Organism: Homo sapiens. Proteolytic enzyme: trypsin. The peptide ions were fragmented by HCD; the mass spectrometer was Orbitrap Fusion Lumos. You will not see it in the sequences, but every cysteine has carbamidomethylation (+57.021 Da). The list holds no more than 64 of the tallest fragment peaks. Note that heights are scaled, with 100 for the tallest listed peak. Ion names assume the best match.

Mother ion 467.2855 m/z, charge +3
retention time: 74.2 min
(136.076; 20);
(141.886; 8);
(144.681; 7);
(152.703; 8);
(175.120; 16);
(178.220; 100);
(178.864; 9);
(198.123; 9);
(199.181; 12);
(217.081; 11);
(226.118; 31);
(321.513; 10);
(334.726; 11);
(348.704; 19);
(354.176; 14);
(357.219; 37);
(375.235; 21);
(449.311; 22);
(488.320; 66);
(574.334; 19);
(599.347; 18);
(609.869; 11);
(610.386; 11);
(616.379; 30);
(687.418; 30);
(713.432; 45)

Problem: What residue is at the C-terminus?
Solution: Arginine, written R.

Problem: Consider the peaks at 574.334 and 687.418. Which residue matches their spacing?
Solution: A gap of 113.084 fits leucine or isoleucine (L/I), residue mass 113.084.

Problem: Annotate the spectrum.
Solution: {"y1": 175.120, "int PQ-CO": 198.123, "int PQ": 226.118, "y6-NH3++": 348.704, "y6++": 357.219, "y3": 375.235, "y4": 488.320, "b4": 574.334, "y5-NH3": 599.347, "y5": 616.379, "b5": 687.418, "y6": 713.432}

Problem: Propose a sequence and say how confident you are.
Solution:
* LK[GG]AFIPQLLSR | firm, 99%